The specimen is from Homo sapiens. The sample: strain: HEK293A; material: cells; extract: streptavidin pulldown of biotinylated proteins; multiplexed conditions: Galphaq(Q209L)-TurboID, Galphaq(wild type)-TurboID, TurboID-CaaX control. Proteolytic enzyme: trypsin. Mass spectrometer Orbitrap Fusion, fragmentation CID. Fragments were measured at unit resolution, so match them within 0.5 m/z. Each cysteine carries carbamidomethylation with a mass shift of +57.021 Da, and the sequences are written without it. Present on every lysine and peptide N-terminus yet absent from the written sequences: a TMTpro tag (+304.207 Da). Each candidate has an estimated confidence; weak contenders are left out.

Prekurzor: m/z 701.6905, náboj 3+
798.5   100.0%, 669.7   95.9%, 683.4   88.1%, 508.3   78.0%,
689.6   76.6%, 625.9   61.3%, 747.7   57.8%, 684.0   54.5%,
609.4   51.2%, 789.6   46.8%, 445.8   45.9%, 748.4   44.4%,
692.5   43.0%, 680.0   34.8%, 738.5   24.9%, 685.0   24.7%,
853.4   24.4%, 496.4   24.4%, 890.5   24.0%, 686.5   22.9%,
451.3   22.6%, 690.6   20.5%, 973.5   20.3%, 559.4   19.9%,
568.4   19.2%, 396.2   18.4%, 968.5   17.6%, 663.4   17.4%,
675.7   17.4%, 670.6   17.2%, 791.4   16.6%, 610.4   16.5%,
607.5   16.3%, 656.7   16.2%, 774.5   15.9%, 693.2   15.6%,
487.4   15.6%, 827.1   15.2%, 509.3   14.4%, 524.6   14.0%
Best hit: GHYEVTGSDDETGK 99%
Mods: only the fixed ones
Molecular formula: C77[13C]14H141N19[15N]4O33
Theoretical neutral mass: 2102.0413 Da
Error: +4.0 ppm
Explained intensity: 59%
Bond coverage: 10 of 13
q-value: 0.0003
Protein match: Neuroblast differentiation-associated protein AHNAK (AHNAK, Q09666)
Position in protein: 5834-5847
Organism: Homo sapiens
Neutral mass: 2102.050 Da
Interpreted peaks:
396.2  b4²⁺
445.8  b5²⁺
451.3  y1
496.4  b6²⁺
508.3  y2
509.3  y2+i
524.6  b7²⁺
559.4  b8-H2O²⁺
568.4  b8²⁺
607.5  y9²⁺
609.4  y3
610.4  y3+i
625.9  b9²⁺
656.7  y10²⁺
683.4  b10²⁺
738.5  y4
747.7  b11²⁺
791.4  b4
798.5  b12²⁺
827.1  b13²⁺
853.4  y5
890.5  b5
968.5  y6
973.5  b6-H2O